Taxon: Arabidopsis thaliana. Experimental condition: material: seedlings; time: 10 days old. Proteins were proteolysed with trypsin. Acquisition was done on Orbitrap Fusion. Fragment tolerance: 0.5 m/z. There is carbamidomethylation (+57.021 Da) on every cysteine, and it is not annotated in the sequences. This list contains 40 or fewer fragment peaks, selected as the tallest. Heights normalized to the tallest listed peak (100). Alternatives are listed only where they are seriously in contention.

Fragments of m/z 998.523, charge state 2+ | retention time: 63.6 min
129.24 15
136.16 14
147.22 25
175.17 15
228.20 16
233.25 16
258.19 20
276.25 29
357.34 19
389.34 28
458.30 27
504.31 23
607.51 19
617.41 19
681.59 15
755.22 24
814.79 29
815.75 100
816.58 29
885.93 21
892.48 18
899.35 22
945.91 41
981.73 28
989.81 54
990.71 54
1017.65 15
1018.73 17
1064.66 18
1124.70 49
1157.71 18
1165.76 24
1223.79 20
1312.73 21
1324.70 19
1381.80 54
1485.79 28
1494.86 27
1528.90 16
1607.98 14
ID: RTSIPYGLEGGTEFVLEK, highly likely
Explained intensity: 28%
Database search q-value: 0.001
Observed mass: 1995.031 Da
Peak identities:
* 129.24 = a1+
* 136.16 = imm. Y
* 147.22 = y1+
* 258.19 = b2+
* 276.25 = y2+
* 389.34 = y3+
* 458.30 = b4+
* 617.41 = y5-H2O+
* 681.59 = b13++
* 755.22 = b14++
* 989.81 = precursor-H2O++
* 1017.65 = b9+
* 1607.98 = b15+